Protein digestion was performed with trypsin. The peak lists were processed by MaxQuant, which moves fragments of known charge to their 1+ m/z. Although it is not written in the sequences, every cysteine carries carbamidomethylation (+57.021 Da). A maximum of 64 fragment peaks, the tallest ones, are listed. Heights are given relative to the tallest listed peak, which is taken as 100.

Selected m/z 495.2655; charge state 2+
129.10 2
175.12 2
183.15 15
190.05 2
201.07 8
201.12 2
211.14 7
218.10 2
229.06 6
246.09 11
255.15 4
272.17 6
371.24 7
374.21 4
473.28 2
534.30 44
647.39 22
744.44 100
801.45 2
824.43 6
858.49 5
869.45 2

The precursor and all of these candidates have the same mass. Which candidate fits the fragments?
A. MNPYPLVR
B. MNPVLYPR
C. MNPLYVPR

Choose C, MNPLYVPR. The counts of b and y ions that match are 5 for A, 6 for B and 8 for C.

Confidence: 99%
Peak labels:
175.12,y1
272.17,y2
371.24,y3
534.30,y4
647.39,y5
744.44,y6
858.49,y7
246.09,b2
255.15,y2-NH3
229.06,b2-NH3
218.10,a2
183.15,internal PL-CO
211.14,internal PL
374.21,internal PLY
473.28,internal PLYV